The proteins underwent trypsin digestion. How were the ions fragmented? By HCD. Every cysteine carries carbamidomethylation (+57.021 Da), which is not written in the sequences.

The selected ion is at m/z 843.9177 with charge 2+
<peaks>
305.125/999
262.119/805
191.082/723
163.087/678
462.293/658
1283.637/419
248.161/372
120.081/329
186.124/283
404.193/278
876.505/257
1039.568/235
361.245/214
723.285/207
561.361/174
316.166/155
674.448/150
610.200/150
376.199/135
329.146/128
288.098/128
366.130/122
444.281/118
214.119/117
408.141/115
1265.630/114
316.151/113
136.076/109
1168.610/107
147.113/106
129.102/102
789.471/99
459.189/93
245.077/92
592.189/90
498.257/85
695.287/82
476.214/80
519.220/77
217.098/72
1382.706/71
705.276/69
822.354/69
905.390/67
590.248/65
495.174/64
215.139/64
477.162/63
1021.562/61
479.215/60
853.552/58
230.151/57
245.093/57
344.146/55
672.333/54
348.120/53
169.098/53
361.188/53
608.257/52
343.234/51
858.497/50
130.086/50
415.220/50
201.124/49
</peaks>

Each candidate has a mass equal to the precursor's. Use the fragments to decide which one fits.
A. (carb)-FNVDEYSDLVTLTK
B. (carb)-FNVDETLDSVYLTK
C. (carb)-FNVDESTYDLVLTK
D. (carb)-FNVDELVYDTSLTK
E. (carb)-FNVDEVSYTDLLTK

A.

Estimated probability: 99%
Annotated peaks: 305.125 is b2; 191.082 is b1; 163.087 is a1; 462.293 is y4; 1283.637 is y11; 248.161 is y2; 120.081 is immonium F; 186.124 is internal NV-CO; 404.193 is b3; 876.505 is y8; 1039.568 is y9; 361.245 is y3; 561.361 is y5; 674.448 is y6; 376.199 is a3; 329.146 is internal NVD; 288.098 is b2-NH3; 366.130 is internal YSD; 444.281 is y4-H2O; 214.119 is internal NV; 408.141 is internal DEY; 1265.630 is y11-H2O; 316.151 is internal SDL; 136.076 is immonium Y; 1168.610 is y10; 147.113 is y1; 129.102 is y1-H2O; 789.471 is y7; 245.077 is internal DE; 519.220 is b4; 1382.706 is y12; 495.174 is internal DEYS; 215.139 is internal TL; 1021.562 is y9-H2O; 479.215 is internal YSDL; 230.151 is y2-H2O; 344.146 is internal VDE; 348.120 is internal YSD-H2O; 343.234 is y3-H2O; 858.497 is y8-H2O; 130.086 is y1-NH3; 415.220 is internal SDLV; 201.124 is internal VT